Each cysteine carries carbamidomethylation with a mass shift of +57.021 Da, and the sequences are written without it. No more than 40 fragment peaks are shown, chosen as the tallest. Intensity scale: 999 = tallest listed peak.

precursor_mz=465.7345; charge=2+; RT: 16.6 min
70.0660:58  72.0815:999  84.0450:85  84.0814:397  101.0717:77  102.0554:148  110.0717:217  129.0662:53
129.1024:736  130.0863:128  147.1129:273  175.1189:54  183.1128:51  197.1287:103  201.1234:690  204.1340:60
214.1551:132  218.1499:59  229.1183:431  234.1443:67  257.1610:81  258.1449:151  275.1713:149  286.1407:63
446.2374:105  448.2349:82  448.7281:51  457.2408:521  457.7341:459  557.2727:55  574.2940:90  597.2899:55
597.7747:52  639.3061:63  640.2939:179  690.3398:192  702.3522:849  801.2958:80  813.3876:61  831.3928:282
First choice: VEGAQNQGK
Confidence: 99%
Calculated monoisotopic mass: 929.4567 Da | Mass error: -2.4 ppm | Share of listed intensity explained: 68% | Bond coverage: 7 of 8 | Taxon: Homo sapiens | Precursor neutral mass: 929.454 Da | Residues whose order the peaks leave open: N6-Q7
Identified fragments: 147.1129: y1+ +K, 204.1340: y2+ +G, 446.2374: y4+ +NQ, 574.2940: y5+ +Q, 702.3522: y7+ +GA, 831.3928: y8+ +E, 229.1183: b2+ +VE, 286.1407: b3+ +G, 129.1024: y1-H2O+, 130.0863: y1-NH3+, 557.2727: y5-NH3+, 813.3876: y8-H2O+, 201.1234: a2+, 258.1449: a3+, 129.0662: int(GA), 72.0815: Imm-V, 84.0450: Imm-E-H2O, 84.0814: Imm-K-NH3, 101.0717: Imm-Q, 102.0554: Imm-E

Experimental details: The biological source of the sample is Homo sapiens. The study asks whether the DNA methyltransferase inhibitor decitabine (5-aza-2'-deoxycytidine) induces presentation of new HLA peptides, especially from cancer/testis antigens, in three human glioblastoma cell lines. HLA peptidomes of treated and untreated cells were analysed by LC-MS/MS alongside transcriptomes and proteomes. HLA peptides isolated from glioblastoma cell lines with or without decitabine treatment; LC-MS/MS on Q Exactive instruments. The sample: material: glioblastoma cell line cells. Peptide fragmentation: HCD.